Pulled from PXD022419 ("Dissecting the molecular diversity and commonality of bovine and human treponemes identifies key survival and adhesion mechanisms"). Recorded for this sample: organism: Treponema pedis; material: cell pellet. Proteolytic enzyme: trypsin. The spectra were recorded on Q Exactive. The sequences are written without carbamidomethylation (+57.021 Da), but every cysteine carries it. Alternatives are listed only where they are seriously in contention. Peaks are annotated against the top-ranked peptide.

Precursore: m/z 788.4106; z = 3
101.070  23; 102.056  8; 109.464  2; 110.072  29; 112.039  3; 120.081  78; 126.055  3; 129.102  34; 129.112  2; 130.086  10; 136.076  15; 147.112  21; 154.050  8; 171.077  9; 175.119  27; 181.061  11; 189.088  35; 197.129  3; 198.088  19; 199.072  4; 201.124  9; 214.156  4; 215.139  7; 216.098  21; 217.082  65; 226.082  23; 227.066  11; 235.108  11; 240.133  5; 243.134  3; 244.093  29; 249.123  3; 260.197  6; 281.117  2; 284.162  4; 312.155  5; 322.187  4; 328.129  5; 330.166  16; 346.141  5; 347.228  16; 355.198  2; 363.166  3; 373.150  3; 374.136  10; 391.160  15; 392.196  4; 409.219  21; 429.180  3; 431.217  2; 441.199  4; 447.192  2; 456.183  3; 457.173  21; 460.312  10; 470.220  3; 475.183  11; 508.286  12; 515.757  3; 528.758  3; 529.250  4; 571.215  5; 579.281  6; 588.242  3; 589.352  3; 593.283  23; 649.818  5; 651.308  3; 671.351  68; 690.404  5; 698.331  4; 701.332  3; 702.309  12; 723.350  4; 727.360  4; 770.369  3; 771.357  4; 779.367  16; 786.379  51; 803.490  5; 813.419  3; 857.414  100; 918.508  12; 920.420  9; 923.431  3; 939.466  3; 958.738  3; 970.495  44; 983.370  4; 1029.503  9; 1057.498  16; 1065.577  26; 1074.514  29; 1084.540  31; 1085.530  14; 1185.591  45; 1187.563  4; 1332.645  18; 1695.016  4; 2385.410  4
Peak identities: imm(Q) = 101.070, imm(E) = 102.056, imm(H) = 110.072, imm(F) = 120.081, y1-H2O = 129.102, y1-NH3 = 130.086, y1 = 147.112, a2 = 189.088, b2-H2O = 199.072, b2 = 217.082, y2 = 260.197, b3-H2O = 312.155, b3 = 330.166, y3 = 347.228, b4-H2O = 441.199, y4 = 460.312, b9++ = 529.250, y5 = 589.352, b10++ = 593.283, b11++ = 649.818, y6 = 690.404, b6-H2O = 698.331, b12++ = 723.350, y7 = 803.490, y8 = 918.508, b8 = 920.420, a9 = 1029.503, b9 = 1057.498, y9 = 1065.577
Plausible peptides: {"SELEKEFGHQIFDLTELSLK": "near certain"}
Formula: C107H167N25O35 | Intensity explained: 36% | Source protein: Oligoendopeptidase F (TPE_0617, S5ZYI4) | Location: 114-133 | Observed mass: 2362.210 Da
Probably mixed in: QDFTNLADYVSFR, 2+, precursor 788.38. Ions: y1 = 175.119, b2 = 244.093, y2 = 322.187, b3 = 391.160, y3 = 409.219, y4 = 508.286, y5 = 671.351, y6 = 786.379, y7 = 857.414, y8 = 970.495, y9 = 1084.540, y10 = 1185.591